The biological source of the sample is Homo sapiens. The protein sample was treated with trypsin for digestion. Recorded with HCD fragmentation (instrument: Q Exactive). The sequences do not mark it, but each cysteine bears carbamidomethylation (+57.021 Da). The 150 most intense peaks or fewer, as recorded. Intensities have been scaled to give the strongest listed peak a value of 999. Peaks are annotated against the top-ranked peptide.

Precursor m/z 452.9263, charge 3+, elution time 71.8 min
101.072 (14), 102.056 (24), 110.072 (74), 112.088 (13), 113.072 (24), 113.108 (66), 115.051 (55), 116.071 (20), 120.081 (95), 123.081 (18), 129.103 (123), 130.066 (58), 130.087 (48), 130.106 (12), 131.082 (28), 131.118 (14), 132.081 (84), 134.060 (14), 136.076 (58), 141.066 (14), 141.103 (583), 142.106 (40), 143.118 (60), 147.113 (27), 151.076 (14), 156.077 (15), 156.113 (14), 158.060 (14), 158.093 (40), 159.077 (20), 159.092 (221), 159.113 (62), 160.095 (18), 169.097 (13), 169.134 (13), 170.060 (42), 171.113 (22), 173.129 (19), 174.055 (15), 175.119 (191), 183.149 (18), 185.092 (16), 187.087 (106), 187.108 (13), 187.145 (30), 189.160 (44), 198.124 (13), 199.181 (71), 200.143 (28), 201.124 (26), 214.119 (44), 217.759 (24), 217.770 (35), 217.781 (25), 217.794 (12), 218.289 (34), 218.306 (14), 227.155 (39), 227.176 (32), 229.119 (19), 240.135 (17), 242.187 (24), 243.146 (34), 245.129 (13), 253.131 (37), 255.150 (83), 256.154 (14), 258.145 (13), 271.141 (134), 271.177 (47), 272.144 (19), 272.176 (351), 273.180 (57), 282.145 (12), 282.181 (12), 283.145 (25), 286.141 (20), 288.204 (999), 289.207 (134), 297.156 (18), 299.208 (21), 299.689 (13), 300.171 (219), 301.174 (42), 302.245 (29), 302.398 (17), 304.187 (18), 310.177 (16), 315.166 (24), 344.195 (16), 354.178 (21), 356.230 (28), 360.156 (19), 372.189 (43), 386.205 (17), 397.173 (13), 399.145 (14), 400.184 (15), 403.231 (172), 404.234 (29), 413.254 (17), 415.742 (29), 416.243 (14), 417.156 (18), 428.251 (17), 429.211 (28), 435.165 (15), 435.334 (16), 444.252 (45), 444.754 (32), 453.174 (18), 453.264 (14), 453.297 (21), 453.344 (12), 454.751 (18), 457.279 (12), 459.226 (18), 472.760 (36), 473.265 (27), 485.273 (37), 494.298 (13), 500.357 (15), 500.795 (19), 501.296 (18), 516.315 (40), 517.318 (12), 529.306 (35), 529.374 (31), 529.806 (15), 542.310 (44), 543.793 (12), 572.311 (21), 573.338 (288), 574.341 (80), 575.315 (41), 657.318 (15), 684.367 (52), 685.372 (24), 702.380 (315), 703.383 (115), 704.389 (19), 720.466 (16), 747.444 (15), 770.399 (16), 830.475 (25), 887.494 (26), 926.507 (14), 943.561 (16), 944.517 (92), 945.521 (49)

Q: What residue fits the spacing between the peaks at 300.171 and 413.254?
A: The gap is 113.083, which matches leucine or isoleucine (L/I), residue mass 113.084.

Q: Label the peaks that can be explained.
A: 175.12 is y1 +R | 288.20 is y2 +L | 403.23 is y3 +D | 516.32 is y4 +L | 573.34 is y5 +G | 702.38 is y6 +E | 944.52 is y7 +K[GG] | 472.76 is y7(2+) | 529.31 is y8(2+) +L | 300.17 is b2 +IW | 413.25 is b3 +L | 158.09 is y1-NH3 | 271.18 is y2-NH3 | 386.21 is y3-NH3 | 684.37 is y6-H2O | 926.51 is y7-H2O | 272.18 is a2 | 143.12 is internal GL-CO | 171.11 is internal GL | 201.12 is internal LD-CO | 229.12 is internal LD | 286.14 is internal GLD | 344.20 is internal K[GG]E-CO | 354.18 is internal K[GG]E-H2O | 356.23 is internal LK[GG] | 372.19 is internal K[GG]E | 429.21 is internal K[GG]EG | 485.27 is internal LK[GG]E | 542.31 is internal WLK[GG] | 102.06 is immonium E | 112.09 is immonium R-NH3 | 159.09 is immonium W | 160.10 is immonium W+i | 273.18 is a2+i | 289.21 is y2+i | 301.17 is b2+i | 404.23 is y3+i | 473.27 is y7(2+)+i | 517.32 is y4+i | 529.81 is y8(2+)+i | 574.34 is y5+i | 685.37 is y6-H2O+i | 703.38 is y6+i | 704.39 is y6+2i | 945.52 is y7+i

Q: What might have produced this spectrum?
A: IWLK[GG]EGLDLR - 98%

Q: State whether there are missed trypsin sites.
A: There are none.

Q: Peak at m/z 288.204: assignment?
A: The ion at m/z 288.204 is y2, corresponding to the last 2 residues (LR), charge 1+.

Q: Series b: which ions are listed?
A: b2 and b3.